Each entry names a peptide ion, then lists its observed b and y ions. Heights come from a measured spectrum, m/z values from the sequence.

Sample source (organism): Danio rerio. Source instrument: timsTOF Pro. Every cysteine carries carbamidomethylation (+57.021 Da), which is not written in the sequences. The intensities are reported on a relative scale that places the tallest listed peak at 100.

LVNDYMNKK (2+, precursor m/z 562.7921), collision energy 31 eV
> 275.2078;26 y2+
> 327.2027;20 b3+
> 389.2507;18 y3+
> 442.2296;3 b4+
> 520.2912;33 y4+
> 605.2930;8 b5+
> 683.3545;62 y5+
> 736.3334;14 b6+
> 798.3815;30 y6+
> 850.3763;4 b7+
> 912.4244;100 y7+
> 1011.4928;42 y8+

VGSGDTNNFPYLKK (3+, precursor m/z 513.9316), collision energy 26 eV
> 275.2078;31 y2+
> 388.2918;22 y3+
> 398.2418;37 y6++
> 416.1776;34 b5+
> 517.2253;17 b6+
> 562.8086;41 y9++
> 620.3220;52 y10++
> 631.2682;18 b7+
> 648.4079;61 y5+
> 648.8328;31 y11++
> 692.3488;36 y12++
> 697.3409;25 b13++
> 720.8595;100 y13++
> 745.3111;15 b8+
> 795.4763;34 y6+
> 892.3795;19 b9+
> 909.5193;16 y7+
> 1023.5622;8 y8+
> 1124.6099;17 y9+

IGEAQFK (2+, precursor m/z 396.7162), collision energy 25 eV
> 294.1812;97 y2+
> 300.1554;26 b3+
> 371.1925;9 b4+
> 422.2398;41 y3+
> 493.2769;61 y4+
> 622.3195;38 y5+
> 646.3195;15 b6+
> 679.3409;100 y6+

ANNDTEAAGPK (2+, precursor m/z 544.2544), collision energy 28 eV
> 244.1656;43 y2+
> 300.1302;23 b3+
> 301.1870;37 y3+
> 372.2242;54 y4+
> 415.1572;53 b4+
> 443.2613;29 y5+
> 516.2049;37 b5+
> 572.3038;100 y6+
> 645.2474;18 b6+
> 673.3516;69 y7+
> 788.3785;72 y8+
> 902.4214;68 y9+
> 1016.4644;8 y10+

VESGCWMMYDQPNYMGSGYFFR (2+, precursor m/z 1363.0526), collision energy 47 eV
> 469.2558;100 y3+
> 632.3191;39 y4+
> 689.3406;36 y5+
> 776.3726;57 y6+
> 833.3940;90 y7+
> 850.3222;21 b7+
> 1338.5936;31 y11+

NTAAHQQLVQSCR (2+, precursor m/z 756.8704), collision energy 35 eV
> 335.1496;33 y2+
> 358.1721;43 b4+
> 422.1816;45 y3+
> 495.2310;35 b5+
> 550.2402;100 y4+
> 623.2896;72 b6+
> 649.3086;52 y5+
> 751.3482;78 b7+
> 762.3927;88 y6+
> 864.4323;74 b8+
> 890.4512;83 y7+
> 963.5007;16 b9+
> 1018.5098;32 y8+
> 1155.5687;13 y9+
> 1297.6429;13 y11+

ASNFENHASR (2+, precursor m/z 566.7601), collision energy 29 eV
> 262.1510;69 y2+
> 273.1194;57 b3+
> 333.1881;100 y3+
> 470.2470;62 y4+
> 549.2303;41 b5+
> 584.2899;78 y5+
> 663.2733;59 b6+
> 713.3325;71 y6+
> 860.4009;68 y7+
> 871.3693;41 b8+
> 958.4013;16 b9+
> 974.4438;19 y8+

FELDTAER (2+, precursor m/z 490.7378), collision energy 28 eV
> 277.1183;8 b2+
> 304.1616;19 y2+
> 375.1987;27 y3+
> 390.2024;7 b3+
> 476.2463;41 y4+
> 505.2293;11 b4+
> 591.2733;100 y5+
> 606.2770;14 b5+
> 704.3574;75 y6+
> 833.4000;9 y7+

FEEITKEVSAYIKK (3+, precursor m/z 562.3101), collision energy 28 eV
> 275.2078;29 y2+
> 277.1183;51 b2+
> 355.2158;71 y6++
> 388.2918;62 y3+
> 404.7500;74 y7++
> 406.1609;66 b3+
> 519.2449;55 b4+
> 533.3188;41 y9++
> 551.3552;30 y4+
> 583.8426;63 y10++
> 620.2926;88 b5+
> 622.3923;100 y5+
> 640.3846;99 y11++
> 704.9059;37 y12++
> 709.4243;60 y6+
> 769.4272;12 y13++
> 808.4927;53 y7+
> 877.4302;58 b7+
> 937.5353;34 y8+
> 976.4986;14 b8+

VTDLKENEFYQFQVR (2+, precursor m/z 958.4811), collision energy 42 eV
> 429.2344;36 b4+
> 549.3143;43 y4+
> 557.3293;41 b5+
> 677.3729;100 y5+
> 686.3719;43 b6+
> 840.4363;14 y6+
> 987.5047;14 y7+
> 1116.5472;17 y8+
> 1230.5902;44 y9+
> 1359.6328;14 y10+